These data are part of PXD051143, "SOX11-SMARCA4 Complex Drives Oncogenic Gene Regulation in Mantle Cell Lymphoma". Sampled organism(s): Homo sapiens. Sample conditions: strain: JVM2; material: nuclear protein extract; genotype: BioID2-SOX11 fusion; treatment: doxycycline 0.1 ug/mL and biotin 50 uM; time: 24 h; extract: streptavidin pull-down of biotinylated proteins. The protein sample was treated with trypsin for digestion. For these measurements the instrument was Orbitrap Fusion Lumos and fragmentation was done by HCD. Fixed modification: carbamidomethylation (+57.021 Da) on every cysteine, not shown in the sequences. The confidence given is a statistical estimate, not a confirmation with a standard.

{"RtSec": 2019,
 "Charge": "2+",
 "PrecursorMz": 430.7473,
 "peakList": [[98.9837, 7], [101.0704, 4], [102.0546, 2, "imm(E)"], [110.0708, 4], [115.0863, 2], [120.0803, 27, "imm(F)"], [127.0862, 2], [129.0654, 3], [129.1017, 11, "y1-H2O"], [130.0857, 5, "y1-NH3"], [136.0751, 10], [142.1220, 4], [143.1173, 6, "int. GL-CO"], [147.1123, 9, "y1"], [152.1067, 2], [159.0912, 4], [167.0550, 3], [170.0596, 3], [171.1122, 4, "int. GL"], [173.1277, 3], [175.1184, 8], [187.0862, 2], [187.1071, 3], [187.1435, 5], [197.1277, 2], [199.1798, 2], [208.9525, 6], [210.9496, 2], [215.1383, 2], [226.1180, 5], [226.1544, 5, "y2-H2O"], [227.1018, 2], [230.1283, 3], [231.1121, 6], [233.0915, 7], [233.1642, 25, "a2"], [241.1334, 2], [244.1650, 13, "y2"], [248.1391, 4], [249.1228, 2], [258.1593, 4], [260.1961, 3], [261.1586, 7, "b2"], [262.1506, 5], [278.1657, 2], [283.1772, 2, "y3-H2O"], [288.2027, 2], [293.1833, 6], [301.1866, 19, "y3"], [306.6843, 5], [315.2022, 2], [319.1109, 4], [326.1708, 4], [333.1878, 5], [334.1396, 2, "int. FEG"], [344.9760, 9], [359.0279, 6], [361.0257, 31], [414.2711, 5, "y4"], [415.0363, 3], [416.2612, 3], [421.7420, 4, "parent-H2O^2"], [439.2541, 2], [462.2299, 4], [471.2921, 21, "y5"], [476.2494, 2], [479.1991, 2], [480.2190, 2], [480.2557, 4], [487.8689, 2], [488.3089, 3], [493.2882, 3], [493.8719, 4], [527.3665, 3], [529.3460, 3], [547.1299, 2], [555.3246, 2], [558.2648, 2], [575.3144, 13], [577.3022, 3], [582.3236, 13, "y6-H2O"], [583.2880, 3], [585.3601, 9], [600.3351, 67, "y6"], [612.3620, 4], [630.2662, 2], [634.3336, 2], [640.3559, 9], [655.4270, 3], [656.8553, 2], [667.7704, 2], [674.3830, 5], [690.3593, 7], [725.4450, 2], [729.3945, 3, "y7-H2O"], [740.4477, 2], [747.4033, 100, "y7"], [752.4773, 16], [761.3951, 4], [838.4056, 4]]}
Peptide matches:
#1 IFEGLGPK 99%
Modifications: none | Calculated mass: 859.4804 Da | Error: -0.4 ppm | Explained intensity: 51% | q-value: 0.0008 | Protein: Nuclear receptor corepressor 1 (NCOR1, O75376) | Residues: 253-260 | Organism: Homo sapiens | Measured neutral mass: 859.480 Da | Residues the ladder does not order: none